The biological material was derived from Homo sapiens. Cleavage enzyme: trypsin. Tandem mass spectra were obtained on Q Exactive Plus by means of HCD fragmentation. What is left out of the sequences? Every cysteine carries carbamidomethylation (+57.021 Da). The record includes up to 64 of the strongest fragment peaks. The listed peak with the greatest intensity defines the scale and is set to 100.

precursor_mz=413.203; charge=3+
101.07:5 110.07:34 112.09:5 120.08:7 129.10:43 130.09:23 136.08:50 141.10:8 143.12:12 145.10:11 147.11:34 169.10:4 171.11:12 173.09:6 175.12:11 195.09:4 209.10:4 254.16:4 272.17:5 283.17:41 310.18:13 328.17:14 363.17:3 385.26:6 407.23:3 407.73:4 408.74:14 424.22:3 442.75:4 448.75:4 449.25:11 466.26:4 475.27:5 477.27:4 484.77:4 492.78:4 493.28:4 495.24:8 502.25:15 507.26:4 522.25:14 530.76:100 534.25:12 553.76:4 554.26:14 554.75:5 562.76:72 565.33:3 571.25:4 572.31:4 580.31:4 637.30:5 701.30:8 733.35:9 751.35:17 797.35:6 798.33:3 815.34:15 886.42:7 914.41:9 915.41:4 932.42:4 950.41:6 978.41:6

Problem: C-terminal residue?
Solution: That is lysine (K).

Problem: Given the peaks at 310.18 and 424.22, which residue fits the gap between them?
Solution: Taking the difference yields 114.04, in agreement with asparagine (N), residue mass 114.04.

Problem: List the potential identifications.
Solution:
1) LGNRPEM(+15.99)NYK (confidence 99%)

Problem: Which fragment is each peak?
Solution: immonium R-17 (112.09), y1-18 (129.10), y1-17 (130.09), immonium Y (136.08), a2 (143.12), y1 (147.11), b2 (171.11), y2 (310.18), int GNR (328.17), y3 (424.22), y8-64^2 (502.25), y4-64 (507.26), y9-64^2 (530.76), y8^2 (534.25), y9-18^2 (553.76), y9^2 (562.76), y4 (571.25), y6-64 (733.35), y6 (797.35)